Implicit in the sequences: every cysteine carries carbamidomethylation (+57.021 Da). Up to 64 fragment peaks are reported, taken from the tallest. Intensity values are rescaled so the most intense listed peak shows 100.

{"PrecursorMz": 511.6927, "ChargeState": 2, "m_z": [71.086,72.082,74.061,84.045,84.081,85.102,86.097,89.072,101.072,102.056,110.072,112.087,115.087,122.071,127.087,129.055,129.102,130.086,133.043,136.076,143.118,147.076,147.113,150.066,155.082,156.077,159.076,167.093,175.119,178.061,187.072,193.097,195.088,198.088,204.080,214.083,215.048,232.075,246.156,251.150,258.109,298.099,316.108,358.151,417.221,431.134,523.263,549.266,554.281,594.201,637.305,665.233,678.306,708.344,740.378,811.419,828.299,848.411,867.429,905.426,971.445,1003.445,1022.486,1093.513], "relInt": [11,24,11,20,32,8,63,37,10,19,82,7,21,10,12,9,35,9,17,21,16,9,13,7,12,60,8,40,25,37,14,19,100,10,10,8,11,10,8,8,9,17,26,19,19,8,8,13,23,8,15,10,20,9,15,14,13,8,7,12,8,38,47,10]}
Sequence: GHYAYDCH, 0.99
Modifications: only the fixed ones
Mass error: -0.4 ppm
Backbone bonds with an ion: 6 of 7
Protein match: Serine/arginine-rich splicing factor 7 (Srsf7, Q8BL97)
Residues: 142-149
Protein's organism: Mus musculus
Measured neutral mass: 1021.371 Da
Order not shown by the fragments: G1-H2
Interpreted peaks: b2 = 195.088, immonium H = 110.072, y1 = 156.077, a2 = 167.093, y2 = 316.108, immonium Y = 136.076, b3 = 358.151, immonium C(cam) = 133.043, y2-H2O = 298.099, y6 = 828.299, y5 = 665.233, y3 = 431.134, y4 = 594.201

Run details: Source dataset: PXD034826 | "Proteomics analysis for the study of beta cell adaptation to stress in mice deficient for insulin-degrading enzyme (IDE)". The specimen is from Mus musculus. Recorded for this sample: strain: NOD; material: pancreatic islets. Proteolysis was carried out with trypsin. The data come from timsTOF. The peak lists were processed by MaxQuant, which moves fragments of known charge to their 1+ m/z.